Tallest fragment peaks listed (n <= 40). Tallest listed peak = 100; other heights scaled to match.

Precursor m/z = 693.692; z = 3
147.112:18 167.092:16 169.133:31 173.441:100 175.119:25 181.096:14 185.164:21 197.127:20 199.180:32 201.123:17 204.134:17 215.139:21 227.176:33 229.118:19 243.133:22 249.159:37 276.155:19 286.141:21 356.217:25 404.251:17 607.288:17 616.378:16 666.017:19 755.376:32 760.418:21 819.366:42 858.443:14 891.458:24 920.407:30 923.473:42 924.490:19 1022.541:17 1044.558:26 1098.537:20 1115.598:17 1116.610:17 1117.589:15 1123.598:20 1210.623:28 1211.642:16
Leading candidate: IDQNGIDLSTVYQDIKEK (confidence 99%)
Modified residues: none; Bond coverage: 9 of 17; Protein match: Tetracycline resistance protein Tn5397 (tetM, Q188V1); Position in protein: 130-147; Species: Clostridioides difficile
Peak annotations: y1 147.112; y2 276.155; y3 404.251; y6 760.418; y7 923.473; y8 1022.541; y9 1123.598; y10 1210.623; b2 229.118; a2 201.123; internal GID 286.141

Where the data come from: The sample derives from Clostridioides difficile 630. Conditions of this sample: strain: 630; material: cell lysate; extract: RNA-bait pull-down eluate (streptavidin beads). Enzyme: trypsin. MS instrument: Orbitrap Fusion | fragmentation: HCD.